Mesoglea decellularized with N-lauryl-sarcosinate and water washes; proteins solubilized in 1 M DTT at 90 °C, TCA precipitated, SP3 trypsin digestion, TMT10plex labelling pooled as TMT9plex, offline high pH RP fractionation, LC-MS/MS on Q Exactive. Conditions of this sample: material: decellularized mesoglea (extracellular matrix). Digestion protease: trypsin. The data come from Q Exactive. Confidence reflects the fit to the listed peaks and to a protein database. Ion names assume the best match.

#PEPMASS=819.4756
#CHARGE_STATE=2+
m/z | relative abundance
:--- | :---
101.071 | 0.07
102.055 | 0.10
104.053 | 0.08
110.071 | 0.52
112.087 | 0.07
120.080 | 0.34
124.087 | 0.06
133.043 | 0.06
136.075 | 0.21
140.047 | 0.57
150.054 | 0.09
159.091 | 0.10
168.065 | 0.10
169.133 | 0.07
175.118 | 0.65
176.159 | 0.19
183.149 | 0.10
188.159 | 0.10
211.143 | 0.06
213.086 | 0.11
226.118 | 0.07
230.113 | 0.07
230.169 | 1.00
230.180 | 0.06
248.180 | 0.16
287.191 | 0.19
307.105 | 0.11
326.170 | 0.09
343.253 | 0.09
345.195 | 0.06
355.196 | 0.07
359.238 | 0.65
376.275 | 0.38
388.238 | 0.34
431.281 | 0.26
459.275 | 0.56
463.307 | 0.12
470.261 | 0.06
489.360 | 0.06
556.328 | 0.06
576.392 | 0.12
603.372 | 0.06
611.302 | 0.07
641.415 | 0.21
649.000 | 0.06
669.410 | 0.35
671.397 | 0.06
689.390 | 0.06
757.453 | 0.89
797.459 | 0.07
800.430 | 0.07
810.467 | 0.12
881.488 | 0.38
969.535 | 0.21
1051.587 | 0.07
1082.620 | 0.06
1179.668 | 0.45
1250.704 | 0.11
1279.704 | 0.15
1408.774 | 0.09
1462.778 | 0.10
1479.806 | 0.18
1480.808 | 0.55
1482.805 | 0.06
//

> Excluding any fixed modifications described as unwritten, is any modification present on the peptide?
Yes, the peptide bears a TMT 6/10/11-plex tag on the N-terminus.

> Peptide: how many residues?
14 residues.

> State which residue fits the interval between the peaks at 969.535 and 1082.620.
The spacing of 113.085 matches leucine or isoleucine (L/I), whose residue mass is 113.084.

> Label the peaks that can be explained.
  175.118 y1
  359.238 y3
  757.453 y7
  969.535 y9
  1082.620 y10
  1179.668 y11
  1250.704 y12
  287.191 b1
  388.238 b2
  459.275 b3
  556.328 b4
  669.410 b5
  881.488 b7
  1051.587 b9
  1279.704 b11
  431.281 a3
  641.415 a5
  810.467 prec-H2O 2+
  183.149 int(PL-CO)
  211.143 int(PL)
  213.086 int(PD)
  326.170 int(LPD)
  611.302 int(PDLGID)
  112.087 imm R-NH3
  230.169 intact tag

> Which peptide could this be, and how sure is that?
1) [+229.1629]-GTAPLPDLGIDAIR | 0.99

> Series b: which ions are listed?
b1, b2, b3, b4, b5, b7, b9 and b11.

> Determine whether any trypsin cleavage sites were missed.
No site was missed.